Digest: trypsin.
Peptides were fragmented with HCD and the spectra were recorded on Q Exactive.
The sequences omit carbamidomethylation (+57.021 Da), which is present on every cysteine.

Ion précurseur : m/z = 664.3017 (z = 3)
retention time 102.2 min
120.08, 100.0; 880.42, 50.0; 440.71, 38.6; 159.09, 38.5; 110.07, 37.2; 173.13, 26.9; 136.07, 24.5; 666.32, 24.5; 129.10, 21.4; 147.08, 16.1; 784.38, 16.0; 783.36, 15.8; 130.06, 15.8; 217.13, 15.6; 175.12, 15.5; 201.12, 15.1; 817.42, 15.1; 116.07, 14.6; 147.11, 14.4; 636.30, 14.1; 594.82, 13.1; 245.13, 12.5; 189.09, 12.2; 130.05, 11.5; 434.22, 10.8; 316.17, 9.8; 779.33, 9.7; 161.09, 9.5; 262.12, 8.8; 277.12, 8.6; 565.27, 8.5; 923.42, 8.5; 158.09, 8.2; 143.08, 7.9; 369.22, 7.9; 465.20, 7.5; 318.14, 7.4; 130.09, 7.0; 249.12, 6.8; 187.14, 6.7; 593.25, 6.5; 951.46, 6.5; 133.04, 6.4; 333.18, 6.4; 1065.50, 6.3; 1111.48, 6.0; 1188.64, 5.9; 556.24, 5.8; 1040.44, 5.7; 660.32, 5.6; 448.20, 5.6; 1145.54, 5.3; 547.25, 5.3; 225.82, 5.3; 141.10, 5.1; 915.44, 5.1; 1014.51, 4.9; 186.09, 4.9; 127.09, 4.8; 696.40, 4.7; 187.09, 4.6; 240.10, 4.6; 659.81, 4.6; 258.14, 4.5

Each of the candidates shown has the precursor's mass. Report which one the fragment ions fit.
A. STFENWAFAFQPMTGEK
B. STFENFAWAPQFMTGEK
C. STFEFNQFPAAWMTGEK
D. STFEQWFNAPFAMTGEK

Answer: D
Matched b and y ion counts: 6 for A, 6 for B, 6 for C and 16 for D.

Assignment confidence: 99%
Marked peaks: 120.08: imm. F, 129.10: y1-H2O, 130.09: y1-NH3, 147.11: y1, 158.09: internal-NA-CO, 159.09: imm. W, 161.09: a2, 186.09: internal-NA, 189.09: b2, 217.13: internal-PF-CO, 245.13: internal-PF, 249.12: internal-TF, 258.14: y2-H2O, 262.12: internal-FN, 277.12: internal-FE, 316.17: internal-APF, 318.14: b3-H2O, 333.18: y3, 434.22: y4, 440.71: y8²⁺, 448.20: internal-WFN, 465.20: b4, 547.25: y5-H2O, 565.27: y5, 593.25: b5, 636.30: y6, 779.33: b6, 783.36: y7, 880.42: y8, 951.46: y9, 1040.44: b8, 1065.50: y10, 1111.48: b9